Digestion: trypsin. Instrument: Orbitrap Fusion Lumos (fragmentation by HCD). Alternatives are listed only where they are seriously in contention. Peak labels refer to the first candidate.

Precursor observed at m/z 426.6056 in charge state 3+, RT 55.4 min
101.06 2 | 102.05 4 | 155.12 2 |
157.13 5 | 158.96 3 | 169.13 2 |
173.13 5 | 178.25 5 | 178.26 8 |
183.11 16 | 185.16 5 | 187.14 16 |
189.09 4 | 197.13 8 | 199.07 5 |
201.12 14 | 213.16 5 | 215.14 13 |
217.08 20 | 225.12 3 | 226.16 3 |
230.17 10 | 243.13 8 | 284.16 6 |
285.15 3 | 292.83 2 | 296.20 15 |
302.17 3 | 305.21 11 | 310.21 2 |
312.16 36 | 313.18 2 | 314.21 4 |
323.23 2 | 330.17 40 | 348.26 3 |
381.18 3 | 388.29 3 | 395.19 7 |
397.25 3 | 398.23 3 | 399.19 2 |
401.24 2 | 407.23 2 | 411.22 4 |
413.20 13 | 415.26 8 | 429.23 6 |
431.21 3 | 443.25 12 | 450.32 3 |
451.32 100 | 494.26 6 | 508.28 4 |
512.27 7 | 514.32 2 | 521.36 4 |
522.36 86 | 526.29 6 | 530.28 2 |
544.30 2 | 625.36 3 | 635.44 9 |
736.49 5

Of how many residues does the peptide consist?
It contains 9 residues.

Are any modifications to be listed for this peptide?
Yes, it carries a TMTpro tag on K9.

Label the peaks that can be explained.
451.32 [y1]; 522.36 [y2]; 330.17 [b3]; 312.16 [b3-H2O]; 217.08 [int. SE]; 183.11 [b2-H2O]; 187.14 [int. TL-CO]; 296.20 [int. IVT-H2O]; 201.12 [b2]; 215.14 [int. TL]; 443.25 [b4]; 305.21 [whole tag]; 635.44 [y3]; 415.26 [a4]; 197.13 [int. TL-H2O]; 243.13 [int. EI]; 429.23 [int. SEIV]; 173.13 [a2]; 736.49 [y4]; 199.07 [int. SE-H2O]; 213.16 [int. IV]; 185.16 [int. IV-CO]; 314.21 [int. IVT]; 102.05 [Imm-E]; 189.09 [int. SE-CO]; 302.17 [a3]; 625.36 [b6-H2O]; 225.12 [int. EI-H2O]; 226.16 [y1++]

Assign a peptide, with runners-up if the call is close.
- LSEIVTLAK[TMTpro] [99%]

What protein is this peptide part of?
Succinate--CoA ligase [ADP-forming] subunit beta, mitochondrial (Sucla2, Q9Z2I9), residues 443 to 451.

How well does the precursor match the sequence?
Using the theoretical m/z of 426.6048, one obtains an error of +1.8 ppm.